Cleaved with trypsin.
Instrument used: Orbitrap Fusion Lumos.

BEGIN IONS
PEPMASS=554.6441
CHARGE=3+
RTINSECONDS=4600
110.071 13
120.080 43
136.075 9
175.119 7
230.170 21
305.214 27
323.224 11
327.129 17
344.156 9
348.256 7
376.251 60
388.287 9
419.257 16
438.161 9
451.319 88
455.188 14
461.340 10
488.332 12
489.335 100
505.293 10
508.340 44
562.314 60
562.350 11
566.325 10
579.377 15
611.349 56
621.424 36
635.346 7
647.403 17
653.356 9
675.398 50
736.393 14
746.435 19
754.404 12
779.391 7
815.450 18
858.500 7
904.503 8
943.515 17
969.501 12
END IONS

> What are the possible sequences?
(+304.21)-AEGLATGFC(+57.02)K(+304.21) (0.99)

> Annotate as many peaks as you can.
mz,ion
120.080,Imm-F
305.214,whole tag
348.256,a1
376.251,b1
451.319,y1
505.293,b2
562.314,b3
611.349,y2
647.403,a4
675.398,b4
746.435,b5
904.503,b7

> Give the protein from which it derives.
Elongator complex protein 6 (Elp6, Q8BK75), residues 210 to 219.

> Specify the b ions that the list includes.
b1, b2, b3, b4, b5 and b7.

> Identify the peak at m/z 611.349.
m/z 611.349 is due to y2, that is, the last 2 residues (CK), charge 1+.

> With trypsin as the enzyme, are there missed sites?
Missed sites: 0.